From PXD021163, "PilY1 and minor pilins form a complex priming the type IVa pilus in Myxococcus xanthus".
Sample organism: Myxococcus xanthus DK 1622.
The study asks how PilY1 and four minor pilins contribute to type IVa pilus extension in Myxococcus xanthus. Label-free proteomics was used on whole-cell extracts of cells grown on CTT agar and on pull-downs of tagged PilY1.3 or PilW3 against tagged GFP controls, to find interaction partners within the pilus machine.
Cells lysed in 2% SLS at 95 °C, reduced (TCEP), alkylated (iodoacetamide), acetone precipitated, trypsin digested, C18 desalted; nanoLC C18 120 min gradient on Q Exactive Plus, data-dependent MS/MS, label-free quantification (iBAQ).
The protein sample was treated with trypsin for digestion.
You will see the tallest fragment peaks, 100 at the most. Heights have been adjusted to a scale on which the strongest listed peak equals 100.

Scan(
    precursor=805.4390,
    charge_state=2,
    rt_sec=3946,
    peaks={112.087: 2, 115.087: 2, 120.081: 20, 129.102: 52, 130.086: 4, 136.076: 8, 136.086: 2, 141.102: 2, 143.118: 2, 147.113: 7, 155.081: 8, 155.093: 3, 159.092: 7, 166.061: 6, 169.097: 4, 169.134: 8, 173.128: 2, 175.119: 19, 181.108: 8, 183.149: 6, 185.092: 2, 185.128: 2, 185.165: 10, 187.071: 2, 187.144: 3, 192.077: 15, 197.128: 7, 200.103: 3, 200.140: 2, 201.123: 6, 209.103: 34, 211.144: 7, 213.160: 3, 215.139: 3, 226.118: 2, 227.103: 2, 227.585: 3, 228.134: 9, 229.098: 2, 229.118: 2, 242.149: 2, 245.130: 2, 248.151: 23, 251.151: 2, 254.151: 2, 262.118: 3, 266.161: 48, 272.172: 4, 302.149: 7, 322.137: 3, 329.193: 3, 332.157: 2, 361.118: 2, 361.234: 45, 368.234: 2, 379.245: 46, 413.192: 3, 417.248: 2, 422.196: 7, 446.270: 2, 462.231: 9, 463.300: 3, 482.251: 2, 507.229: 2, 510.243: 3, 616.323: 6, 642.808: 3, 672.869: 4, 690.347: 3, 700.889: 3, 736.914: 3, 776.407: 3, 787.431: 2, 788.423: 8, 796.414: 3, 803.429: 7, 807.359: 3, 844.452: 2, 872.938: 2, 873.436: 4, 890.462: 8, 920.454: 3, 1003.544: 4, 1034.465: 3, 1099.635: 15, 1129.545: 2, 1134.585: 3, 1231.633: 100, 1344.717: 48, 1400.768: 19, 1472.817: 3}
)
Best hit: HKLPMLSILDESAR [very high, 99%]
Formula: C70H120N20O21S
Monoisotopic mass: 1608.8658 Da
Error: -1.4 ppm
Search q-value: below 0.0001
Observed mass: 1608.863 Da
Residues whose order the peaks leave open: L9-D10, E11-A13
Fragment matches:
112.087	imm. R-NH3
173.128	int(LS-CO)
175.119	y1
183.149	int(LP-CO)
201.123	int(LS)
211.144	int(LP)
229.118	int(LD)
245.130	int(ML)
248.151	b2-H2O
266.161	b2
361.234	b3-H2O
379.245	b3
462.231	y4
616.323	y11++
672.869	y12++
690.347	y6
736.914	y13++
803.429	y7
873.436	y8-NH3
890.462	y8
1003.544	y9
1134.585	y10
1231.633	y11
1344.717	y12
1472.817	y13